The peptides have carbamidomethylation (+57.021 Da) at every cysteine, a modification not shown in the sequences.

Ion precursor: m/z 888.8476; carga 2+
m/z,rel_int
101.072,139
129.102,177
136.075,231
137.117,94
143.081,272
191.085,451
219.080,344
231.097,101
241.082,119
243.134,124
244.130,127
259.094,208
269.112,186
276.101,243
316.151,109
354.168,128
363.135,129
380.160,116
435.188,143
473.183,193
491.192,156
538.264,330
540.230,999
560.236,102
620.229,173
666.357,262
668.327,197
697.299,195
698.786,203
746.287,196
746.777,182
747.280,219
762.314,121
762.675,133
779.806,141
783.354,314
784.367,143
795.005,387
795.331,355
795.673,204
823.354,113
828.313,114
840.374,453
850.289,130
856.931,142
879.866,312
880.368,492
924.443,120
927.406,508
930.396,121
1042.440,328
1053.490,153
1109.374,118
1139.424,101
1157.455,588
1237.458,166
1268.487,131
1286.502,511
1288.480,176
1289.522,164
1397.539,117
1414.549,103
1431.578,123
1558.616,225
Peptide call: SMGSQEDDSGN[+0.9840]KPSSYS
Confidence: secure, 99%
Lower-ranked matches: none close
Mods: deamidation on N11 | Chemical formula: C69H105N19O34S | Precursor error: +0.8 ppm | Share of listed intensity explained: 57% | Bonds covered: 12 of 16 | Organism: Homo sapiens | Stretches of unproven order: S1-M2, P13-S15, Y16-S17
Identified fragments:
* 101.072 = immonium Q
* 136.075 = immonium Y
* 191.085 = a2
* 219.080 = b2
* 244.130 = internal-N[+0.9840]K
* 269.112 = y2
* 276.101 = b3
* 363.135 = b4
* 435.188 = internal-PSSY
* 473.183 = b5-H2O
* 491.192 = b5
* 540.230 = y5
* 620.229 = b6
* 668.327 = y6
* 698.786 = y13-H2O++
* 746.287 = b15-NH3++
* 779.806 = y15++
* 783.354 = y7
* 823.354 = y8-NH3
* 840.374 = y8
* 850.289 = b8
* 927.406 = y9
* 1042.440 = y10
* 1109.374 = b11
* 1157.455 = y11
* 1237.458 = b12
* 1268.487 = y12-H2O
* 1286.502 = y12
* 1397.539 = y13-NH3
* 1414.549 = y13
* 1558.616 = y15

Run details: The origin of the sample is Homo sapiens. Recorded for this sample: material: prostate tissue, FFPE radical prostatectomy; extract: whole cell protein extract, FASP digest; method: super-SILAC spike-in, SAX fractionation, Q Exactive. Fragmentation = HCD.